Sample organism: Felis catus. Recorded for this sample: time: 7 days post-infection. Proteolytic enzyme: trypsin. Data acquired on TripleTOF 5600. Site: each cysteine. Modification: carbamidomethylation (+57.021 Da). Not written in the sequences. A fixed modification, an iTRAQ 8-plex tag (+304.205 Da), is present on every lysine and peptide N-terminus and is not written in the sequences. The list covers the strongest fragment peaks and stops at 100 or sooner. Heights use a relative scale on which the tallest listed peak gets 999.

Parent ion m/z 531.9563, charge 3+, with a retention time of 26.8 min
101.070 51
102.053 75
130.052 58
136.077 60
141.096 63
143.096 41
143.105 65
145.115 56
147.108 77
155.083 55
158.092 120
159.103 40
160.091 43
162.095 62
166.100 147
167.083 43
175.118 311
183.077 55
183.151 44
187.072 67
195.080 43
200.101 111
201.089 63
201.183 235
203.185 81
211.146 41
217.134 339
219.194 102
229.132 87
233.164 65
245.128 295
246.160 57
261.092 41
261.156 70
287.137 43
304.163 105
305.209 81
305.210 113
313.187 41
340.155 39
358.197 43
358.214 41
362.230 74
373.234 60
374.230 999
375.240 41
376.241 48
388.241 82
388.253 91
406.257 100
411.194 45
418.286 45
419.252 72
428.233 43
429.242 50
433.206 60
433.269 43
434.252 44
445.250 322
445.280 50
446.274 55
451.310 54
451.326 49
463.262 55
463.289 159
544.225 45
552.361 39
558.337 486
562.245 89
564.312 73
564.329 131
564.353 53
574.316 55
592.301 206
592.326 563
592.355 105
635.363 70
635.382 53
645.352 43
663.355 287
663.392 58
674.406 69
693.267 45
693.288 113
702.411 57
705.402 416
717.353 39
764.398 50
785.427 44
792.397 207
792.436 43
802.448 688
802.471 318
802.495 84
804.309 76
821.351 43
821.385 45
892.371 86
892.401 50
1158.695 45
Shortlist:
1. TGEAEPFLAQAR: very high, 99%
Explained intensity: 40%
Cleavages seen: 10 of 11
Protein: Rho GTPase activating protein 39 (ARHGAP39, A0ABI7VSB3)
Protein's organism: Felis catus
Peak assignments: 101.070 imm Q | 102.053 imm E | 158.092 y1-NH3 | 175.118 y1 | 229.132 y2-NH3 | 246.160 y2 | 305.210 cleaved tag | 313.187 LAQ internal | 358.214 PFL internal | 406.257 b1 | 428.233 y4-NH3 | 445.250 y4 | 463.289 b2 | 558.337 y5 | 564.329 a3 | 574.316 b3-H2O | 592.326 b3 | 635.363 a4 | 645.352 b4-H2O | 663.355 b4 | 705.402 y6 | 785.427 y7-NH3 | 792.397 b5 | 802.448 y7